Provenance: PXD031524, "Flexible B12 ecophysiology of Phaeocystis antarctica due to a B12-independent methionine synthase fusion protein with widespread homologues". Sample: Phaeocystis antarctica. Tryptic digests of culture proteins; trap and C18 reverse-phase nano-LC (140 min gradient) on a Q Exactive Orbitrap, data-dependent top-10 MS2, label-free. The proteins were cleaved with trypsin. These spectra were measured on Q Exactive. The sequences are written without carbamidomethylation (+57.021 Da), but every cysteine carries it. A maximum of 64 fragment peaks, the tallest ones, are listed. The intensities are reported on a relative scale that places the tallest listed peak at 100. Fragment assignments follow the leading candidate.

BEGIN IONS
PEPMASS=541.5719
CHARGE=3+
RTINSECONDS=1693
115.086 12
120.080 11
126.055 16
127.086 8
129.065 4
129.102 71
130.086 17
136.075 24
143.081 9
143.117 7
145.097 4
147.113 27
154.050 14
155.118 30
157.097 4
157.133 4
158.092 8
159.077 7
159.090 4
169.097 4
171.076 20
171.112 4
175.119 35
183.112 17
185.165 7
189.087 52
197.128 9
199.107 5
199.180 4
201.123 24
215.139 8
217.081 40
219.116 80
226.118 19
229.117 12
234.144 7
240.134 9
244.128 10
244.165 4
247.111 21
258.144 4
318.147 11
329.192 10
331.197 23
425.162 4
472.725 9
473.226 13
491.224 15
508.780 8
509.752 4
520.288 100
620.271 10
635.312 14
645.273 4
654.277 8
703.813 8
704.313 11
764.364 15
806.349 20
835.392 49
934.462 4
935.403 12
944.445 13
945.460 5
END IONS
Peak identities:
y1 +K: 147.113
y2 +S: 234.144
y3 +P: 331.197
y4 +C: 491.224
y5 +E: 620.271
y6 +W: 806.349
y10++: 654.277
y11++ +V: 703.813
b2 +SE: 217.081
y1-H2O: 129.102
y1-NH3: 130.086
y3-H2O++: 157.097
y10-H2O++: 645.273
a2: 189.087
immonium W: 159.090
y11++ 13C: 704.313
Suggested sequence: SEVEDKEWECPSK [99%]
Mods: only the fixed ones | Monoisotopic mass: 1621.6930 Da | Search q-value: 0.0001 | Source protein: SAM domain-containing protein (PANT1444_LOCUS18437, A0A7S0HZ11) | Location: 93-105 | Residues the ladder does not order: S1-E2, E4-E7